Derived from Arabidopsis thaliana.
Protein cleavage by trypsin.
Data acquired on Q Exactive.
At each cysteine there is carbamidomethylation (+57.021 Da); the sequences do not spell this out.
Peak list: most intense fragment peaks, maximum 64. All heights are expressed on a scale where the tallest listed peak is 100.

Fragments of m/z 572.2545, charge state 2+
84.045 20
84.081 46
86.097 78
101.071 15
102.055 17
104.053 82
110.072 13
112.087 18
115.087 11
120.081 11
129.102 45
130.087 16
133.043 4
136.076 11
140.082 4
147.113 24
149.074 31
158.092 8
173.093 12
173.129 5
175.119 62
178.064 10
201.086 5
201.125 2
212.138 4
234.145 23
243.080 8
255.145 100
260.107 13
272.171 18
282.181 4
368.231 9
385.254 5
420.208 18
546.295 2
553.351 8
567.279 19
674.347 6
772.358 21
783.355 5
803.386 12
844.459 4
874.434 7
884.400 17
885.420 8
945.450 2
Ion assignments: immonium E-H2O 84.05 | immonium K-NH3 84.08 | immonium Q 101.07 | immonium E 102.06 | immonium M 104.05 | immonium F 120.08 | y1-H2O 129.10 | y1-NH3 130.09 | y1 147.11 | y2 234.15 | b2-NH3 243.08 | b2 260.11 | y4 420.21 | y5 567.28 | y7 783.36 | y8 884.40
Assignment: MQTSEFGESK 99%
Modified residues: none
Molecular formula: C47H74N12O19S
Intensity explained: 44%